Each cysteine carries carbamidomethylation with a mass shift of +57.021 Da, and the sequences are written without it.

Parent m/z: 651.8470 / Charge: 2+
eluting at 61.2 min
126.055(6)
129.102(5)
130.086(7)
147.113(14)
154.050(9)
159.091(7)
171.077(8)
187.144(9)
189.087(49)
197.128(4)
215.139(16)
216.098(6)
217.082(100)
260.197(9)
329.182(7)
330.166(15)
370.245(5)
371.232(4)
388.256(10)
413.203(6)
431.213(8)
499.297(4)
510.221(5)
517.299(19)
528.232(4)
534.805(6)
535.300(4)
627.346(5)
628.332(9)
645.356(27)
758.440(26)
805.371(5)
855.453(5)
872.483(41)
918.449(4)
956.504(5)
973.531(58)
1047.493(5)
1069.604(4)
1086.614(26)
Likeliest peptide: SELTNLQEQLK
Match confidence: 0.99
Molecular formula: C55H95N15O21 | Mass error: -2.5 ppm | Backbone bonds with an ion: 9 of 10 | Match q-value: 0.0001 | Measured neutral mass: 1301.679 Da
Interpreted peaks:
- y1-H2O, 129.102
- y1-NH3, 130.086
- y1, 147.113
- internal-LT-CO, 187.144
- a2, 189.087
- internal-LT-H2O, 197.128
- internal-LT, 215.139
- internal-TN, 216.098
- b2, 217.082
- y2, 260.197
- internal-LTN, 329.182
- b3, 330.166
- y3-H2O, 370.245
- y3-NH3, 371.232
- y3, 388.256
- b4-H2O, 413.203
- b4, 431.213
- y4, 517.299
- b5-NH3, 528.232
- y9-H2O++, 534.805
- y9-NH3++, 535.300
- y5-H2O, 627.346
- y5-NH3, 628.332
- y5, 645.356
- y6, 758.440
- y7-NH3, 855.453
- y7, 872.483
- y8-NH3, 956.504
- y8, 973.531
- y9, 1086.614

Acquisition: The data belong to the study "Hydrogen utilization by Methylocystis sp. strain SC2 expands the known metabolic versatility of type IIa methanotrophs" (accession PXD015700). The sample was sourced from Methylocystis hydrogenophila. Sample details: strain: SC2; material: cells. Digested with trypsin. The data come from Q Exactive.